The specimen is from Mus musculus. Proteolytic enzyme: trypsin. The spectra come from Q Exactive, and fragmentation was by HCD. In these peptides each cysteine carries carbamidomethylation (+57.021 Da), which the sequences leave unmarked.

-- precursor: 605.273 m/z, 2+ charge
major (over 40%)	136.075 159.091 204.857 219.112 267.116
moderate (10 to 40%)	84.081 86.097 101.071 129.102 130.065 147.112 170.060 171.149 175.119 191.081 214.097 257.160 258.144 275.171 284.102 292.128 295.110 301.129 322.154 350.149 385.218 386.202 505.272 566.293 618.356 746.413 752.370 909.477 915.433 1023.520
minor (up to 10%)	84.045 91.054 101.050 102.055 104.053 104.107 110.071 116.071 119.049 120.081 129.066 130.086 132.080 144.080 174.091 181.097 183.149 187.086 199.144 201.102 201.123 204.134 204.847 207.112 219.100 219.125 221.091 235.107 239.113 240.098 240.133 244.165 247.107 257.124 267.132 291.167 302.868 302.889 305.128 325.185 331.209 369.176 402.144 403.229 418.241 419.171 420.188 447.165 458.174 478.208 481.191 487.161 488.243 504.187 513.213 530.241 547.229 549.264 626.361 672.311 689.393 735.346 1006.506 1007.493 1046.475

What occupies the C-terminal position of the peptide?
Lysine, i.e. K.

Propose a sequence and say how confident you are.
YMYWYQQK
Match probability: 0.99

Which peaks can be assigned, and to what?
147.112	y1
275.171	y2
403.229	y3
566.293	y4
752.370	y5
915.433	y6
1046.475	y7
295.110	b2
458.174	b3
129.102	y1-H2O
130.086	y1-NH3
257.160	y2-H2O
258.144	y2-NH3
385.218	y3-H2O
386.202	y3-NH3
549.264	y4-NH3
735.346	y5-NH3
267.116	a2
420.188	int(YQQ)
478.208	int(WYQ)
481.191	int(MYW)
513.213	int(YWY)
84.045	imm Q-NH3
84.081	imm K-NH3
101.071	imm Q
104.053	imm M
136.075	imm Y
159.091	imm W

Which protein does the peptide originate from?
Ig kappa chain V-VI region NQ2-6.1 (P04945), residues 31 to 38; it is shared, with other genes numbering 6.